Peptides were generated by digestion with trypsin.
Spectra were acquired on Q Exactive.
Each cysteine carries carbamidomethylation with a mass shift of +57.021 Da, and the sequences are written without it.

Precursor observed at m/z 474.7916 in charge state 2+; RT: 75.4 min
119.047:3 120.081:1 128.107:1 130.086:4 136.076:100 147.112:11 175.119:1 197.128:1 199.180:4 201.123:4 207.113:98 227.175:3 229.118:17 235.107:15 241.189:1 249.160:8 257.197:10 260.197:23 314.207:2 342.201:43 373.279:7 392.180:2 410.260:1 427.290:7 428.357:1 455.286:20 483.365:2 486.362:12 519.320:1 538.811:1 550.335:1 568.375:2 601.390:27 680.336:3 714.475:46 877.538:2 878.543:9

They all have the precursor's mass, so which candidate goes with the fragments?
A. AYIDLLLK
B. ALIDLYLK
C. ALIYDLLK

Option A, AYIDLLLK. b and y ions matched to peaks: 8 for A, 3 for B and 4 for C.

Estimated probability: 99%
What each peak is: immonium Y (136.076) | a2 (207.113) | y6 (714.475) | int. IDL (342.201) | y5 (601.390) | y2 (260.197) | int. IDLL (455.286) | int. ID (229.118) | b2 (235.107) | y4 (486.362) | y1 (147.112) | y3 (373.279) | y1-17 (130.086) | int. ID-28 (201.123) | int. LL-28 (199.180) | int. LL (227.175) | int. YID (392.180) | y7 (877.538)